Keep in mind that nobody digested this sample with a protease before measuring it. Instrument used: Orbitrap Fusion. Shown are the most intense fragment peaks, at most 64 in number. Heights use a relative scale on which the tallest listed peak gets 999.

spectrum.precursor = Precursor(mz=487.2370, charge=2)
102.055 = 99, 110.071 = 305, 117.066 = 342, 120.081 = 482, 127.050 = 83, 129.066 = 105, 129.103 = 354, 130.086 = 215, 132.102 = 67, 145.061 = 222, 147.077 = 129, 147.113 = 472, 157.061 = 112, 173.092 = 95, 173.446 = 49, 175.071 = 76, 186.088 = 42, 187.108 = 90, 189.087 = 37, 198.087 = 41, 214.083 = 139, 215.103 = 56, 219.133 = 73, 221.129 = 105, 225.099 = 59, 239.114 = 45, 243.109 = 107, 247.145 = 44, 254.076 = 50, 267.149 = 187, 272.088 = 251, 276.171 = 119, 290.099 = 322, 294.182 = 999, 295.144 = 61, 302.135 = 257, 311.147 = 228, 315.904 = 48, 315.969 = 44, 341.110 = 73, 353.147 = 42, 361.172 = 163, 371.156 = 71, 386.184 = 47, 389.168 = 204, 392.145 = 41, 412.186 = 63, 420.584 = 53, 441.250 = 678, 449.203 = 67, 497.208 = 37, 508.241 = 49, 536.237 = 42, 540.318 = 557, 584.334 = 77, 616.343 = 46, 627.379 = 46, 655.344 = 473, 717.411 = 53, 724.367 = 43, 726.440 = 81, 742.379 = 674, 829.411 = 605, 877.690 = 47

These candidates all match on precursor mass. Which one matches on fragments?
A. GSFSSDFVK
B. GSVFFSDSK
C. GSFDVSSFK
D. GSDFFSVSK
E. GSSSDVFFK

Answer: E
Matching the b and y ions to the spectrum gives 3 for A, 3 for B, 4 for C, 3 for D and 8 for E.

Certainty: 0.99
Explained peaks: 294.182 is y2, 441.250 is y3, 742.379 is y6, 829.411 is y7, 540.318 is y4, 120.081 is immonium F, 655.344 is y5, 147.113 is y1, 129.103 is y1-H2O, 117.066 is a2, 290.099 is int SSD, 302.135 is int SDV, 272.088 is int SSD-H2O, 145.061 is b2, 130.086 is y1-NH3, 389.168 is int SSDV, 267.149 is int FF-CO, 214.083 is b3-H2O, 147.077 is int SS-CO, 276.171 is y2-H2O, 157.061 is int SS-H2O, 187.108 is int DV-CO, 127.050 is b2-H2O, 175.071 is int SS, 449.203 is int SDVF, 295.144 is int FF, 215.103 is int DV, 247.145 is int VF, 724.367 is y6-H2O